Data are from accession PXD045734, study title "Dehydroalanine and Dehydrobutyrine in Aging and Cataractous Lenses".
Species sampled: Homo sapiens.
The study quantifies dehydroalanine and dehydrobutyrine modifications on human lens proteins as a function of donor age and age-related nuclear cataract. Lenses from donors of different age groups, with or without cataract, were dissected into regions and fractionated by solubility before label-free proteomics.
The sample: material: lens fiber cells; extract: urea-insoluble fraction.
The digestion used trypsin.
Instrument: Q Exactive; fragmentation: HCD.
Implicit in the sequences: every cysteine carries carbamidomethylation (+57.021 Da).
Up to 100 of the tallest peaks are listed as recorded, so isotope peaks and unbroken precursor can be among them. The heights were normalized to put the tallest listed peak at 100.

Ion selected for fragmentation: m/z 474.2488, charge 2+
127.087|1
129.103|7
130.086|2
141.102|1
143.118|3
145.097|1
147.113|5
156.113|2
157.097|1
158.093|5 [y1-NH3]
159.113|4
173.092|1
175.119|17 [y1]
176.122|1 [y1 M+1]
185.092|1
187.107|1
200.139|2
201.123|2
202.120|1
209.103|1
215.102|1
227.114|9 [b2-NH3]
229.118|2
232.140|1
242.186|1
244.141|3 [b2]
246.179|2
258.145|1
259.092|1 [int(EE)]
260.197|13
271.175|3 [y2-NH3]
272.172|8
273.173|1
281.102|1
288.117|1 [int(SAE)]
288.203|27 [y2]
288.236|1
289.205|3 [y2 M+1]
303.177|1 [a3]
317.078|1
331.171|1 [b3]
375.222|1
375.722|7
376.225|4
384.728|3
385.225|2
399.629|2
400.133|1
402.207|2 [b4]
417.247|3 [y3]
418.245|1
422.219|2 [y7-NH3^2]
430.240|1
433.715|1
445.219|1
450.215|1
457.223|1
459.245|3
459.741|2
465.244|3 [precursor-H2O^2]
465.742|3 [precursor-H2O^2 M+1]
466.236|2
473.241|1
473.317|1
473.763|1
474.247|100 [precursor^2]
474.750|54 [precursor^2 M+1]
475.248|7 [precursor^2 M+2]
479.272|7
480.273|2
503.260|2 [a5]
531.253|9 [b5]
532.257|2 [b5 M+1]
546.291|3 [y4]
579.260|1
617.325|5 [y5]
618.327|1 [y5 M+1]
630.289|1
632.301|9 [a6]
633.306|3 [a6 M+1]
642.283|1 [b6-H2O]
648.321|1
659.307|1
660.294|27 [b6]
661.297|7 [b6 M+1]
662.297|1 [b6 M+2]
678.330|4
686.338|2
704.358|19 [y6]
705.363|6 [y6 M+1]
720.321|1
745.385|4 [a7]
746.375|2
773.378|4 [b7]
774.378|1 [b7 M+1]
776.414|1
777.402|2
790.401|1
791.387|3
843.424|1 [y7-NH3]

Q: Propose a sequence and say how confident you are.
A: SRSAEELR
Certainty: 0.99

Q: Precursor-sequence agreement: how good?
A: Error in ppm: -0.2 (calculated m/z 474.2489).

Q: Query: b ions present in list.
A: b2, b3, b4, b5, b6 and b7.